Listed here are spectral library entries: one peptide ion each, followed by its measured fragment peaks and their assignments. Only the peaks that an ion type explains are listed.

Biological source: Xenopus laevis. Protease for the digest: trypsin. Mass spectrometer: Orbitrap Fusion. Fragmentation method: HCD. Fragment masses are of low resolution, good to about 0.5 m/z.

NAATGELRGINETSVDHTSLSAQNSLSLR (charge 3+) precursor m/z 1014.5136
• 175.18 = 37 "y1"
• 186.08 = 51 "b2"
• 257.17 = 42 "b3"
• 375.34 = 27 "y3"
• 488.38 = 37 "y4"
• 689.34 = 49 "y6"
• 707.56 = 100 "y13 2+"
• 764.94 = 29 "y14 2+"
• 817.39 = 50 "y7"
• 883.55 = 86 "b17 2+"
• 888.52 = 84 "y8"
• 934.14 = 128 "b18 2+"
• 975.58 = 182 "y9"
• 976.58 = 134 "y9 13C"
• 1008.91 = 1000 "precursor-H2O 3+"
• 1175.66 = 201 "y11"
• 1176.67 = 174 "y11 13C"
• 1276.69 = 181 "y12"
• 1414.72 = 52 "b14"
• 1415.62 = 26 "b14 13C"
• 1428.81 = 47 "y27 2+"
• 1513.79 = 39 "b15"
• 1514.87 = 31 "b15 13C"
• 1528.79 = 26 "y14"
• 1628.82 = 89 "b16"
• 1629.82 = 76 "b16 13C"
Match confidence: 99%

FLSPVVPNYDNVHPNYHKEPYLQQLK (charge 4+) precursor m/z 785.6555
• 120.19 = 144 "immonium F"
• 129.07 = 123 "y1-H2O"
• 147.12 = 65 "y1"
• 233.16 = 460 "a2"
• 261.13 = 302 "b2"
• 348.13 = 92 "b3"
• 370.23 = 47 "y3-H2O"
• 498.26 = 48 "y4-H2O"
• 516.32 = 51 "y4"
• 642.36 = 58 "y10 2+"
• 740.50 = 91 "b7"
• 829.63 = 262 "y13 2+"
• 833.36 = 1000 "y20 3+"
• 866.46 = 273 "y21 3+"
• 889.41 = 227 "y7"
• 1004.78 = 117 "y16 2+"
• 1018.62 = 82 "y8"
• 1019.58 = 59 "y8 13C"
• 1062.15 = 133 "y17 2+"
• 1143.75 = 142 "y18 2+"
• 1146.59 = 58 "y9"
• 1200.84 = 88 "y19 2+"
• 1249.39 = 714 "y20 2+"
• 1657.88 = 65 "y13"
• 1658.91 = 61 "y13 13C"
Match confidence: 99%

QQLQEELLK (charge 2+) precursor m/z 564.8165
• 129.07 = 452 "y1-H2O"
• 147.07 = 328 "y1"
• 240.06 = 278 "b2-NH3"
• 242.15 = 100 "y2-H2O"
• 260.11 = 160 "y2"
• 353.15 = 94 "b3-NH3"
• 498.29 = 124 "b4"
• 555.83 = 1000 "precursor-H2O 2+"
• 613.30 = 86 "y5-H2O"
• 631.34 = 156 "y5"
• 632.30 = 59 "y5 13C"
• 738.34 = 121 "b6-H2O"
• 742.33 = 167 "y6-NH3"
• 756.27 = 281 "b6"
• 759.33 = 139 "y6"
• 851.46 = 143 "b7-H2O"
• 869.40 = 217 "b7"
• 872.43 = 172 "y7"
• 954.43 = 32 "a8"
• 964.45 = 39 "b8-H2O"
• 983.48 = 27 "y8-NH3"
Match confidence: 99%

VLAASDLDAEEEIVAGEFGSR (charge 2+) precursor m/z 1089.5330
• 185.22 = 578 "a2"
• 213.24 = 880 "b2"
• 319.16 = 352 "y3"
• 652.40 = 482 "y6 or b7-H2O"
• 723.38 = 1000 "y7"
• 822.41 = 604 "y8"
• 985.47 = 390 "b10"
• 1193.55 = 743 "y11"
• 1194.64 = 675 "y11 13C"
• 1322.58 = 375 "y12"
• 1393.67 = 456 "y13"
• 1621.69 = 383 "y15"
Match confidence: 99%